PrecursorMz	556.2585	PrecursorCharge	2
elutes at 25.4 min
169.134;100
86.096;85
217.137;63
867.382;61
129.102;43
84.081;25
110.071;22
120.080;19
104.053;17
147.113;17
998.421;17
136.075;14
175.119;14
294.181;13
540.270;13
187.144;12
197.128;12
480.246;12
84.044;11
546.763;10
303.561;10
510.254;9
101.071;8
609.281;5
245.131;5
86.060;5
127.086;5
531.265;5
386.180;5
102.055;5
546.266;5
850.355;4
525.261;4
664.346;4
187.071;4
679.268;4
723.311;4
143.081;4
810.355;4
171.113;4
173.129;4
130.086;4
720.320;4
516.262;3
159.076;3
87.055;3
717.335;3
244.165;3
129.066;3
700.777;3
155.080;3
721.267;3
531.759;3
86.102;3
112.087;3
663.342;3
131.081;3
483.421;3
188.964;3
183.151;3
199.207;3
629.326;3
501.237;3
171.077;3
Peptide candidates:
1. LMGSNEGEFK 99%
PTMs: none; Molecular formula: C47H74N12O17S; Monoisotopic mass: 1110.5016 Da; Taxon: Homo sapiens; Residues the ladder does not order: S4-N5, G7-E8
Identified fragments:
169.134;100 ?
86.096;85 imm. L/I
217.137;63 a2
867.382;61 y8
129.102;43 y1-H2O
84.081;25 imm. K-NH3
110.071;22 ?
120.080;19 imm. F
104.053;17 imm. M
147.113;17 y1
998.421;17 y9
136.075;14 ?
175.119;14 ?
294.181;13 y2
540.270;13 ?
187.144;12 ?
197.128;12 ?
480.246;12 y4
84.044;11 imm. E-H2O
546.763;10 ?
303.561;10 ?
510.254;9 ?
101.071;8 ?
609.281;5 y5
245.131;5 b2
86.060;5 ?
127.086;5 ?
531.265;5 ?
386.180;5 ?
102.055;5 imm. E
546.266;5 ?
850.355;4 y8-NH3
525.261;4 ?
664.346;4 ?
187.071;4 internal-EG
679.268;4 ?
723.311;4 ?
143.081;4 ?
810.355;4 y7
171.113;4 ?
173.129;4 ?
130.086;4 y1-NH3
720.320;4 ?
516.262;3 ?
159.076;3 internal-EG-CO
87.055;3 imm. N
717.335;3 ?
244.165;3 ?
129.066;3 ?
700.777;3 ?
155.080;3 ?
721.267;3 ?
531.759;3 ?
86.102;3 ?
112.087;3 ?
663.342;3 ?
131.081;3 ?
483.421;3 ?
188.964;3 ?
183.151;3 ?
199.207;3 ?
629.326;3 ?
501.237;3 ?
171.077;3 ?

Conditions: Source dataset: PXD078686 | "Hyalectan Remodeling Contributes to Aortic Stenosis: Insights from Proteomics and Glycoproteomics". Sample source (organism): Homo sapiens. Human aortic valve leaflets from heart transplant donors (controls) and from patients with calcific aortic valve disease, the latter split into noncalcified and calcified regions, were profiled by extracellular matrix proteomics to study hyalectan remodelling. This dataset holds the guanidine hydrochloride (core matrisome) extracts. The sample: material: aortic valve leaflet; extract: 4 M guanidine hydrochloride extract (core matrisome), deglycosylated. For digestion, trypsin was used. The spectra come from Q Exactive HF, and fragmentation was by HCD.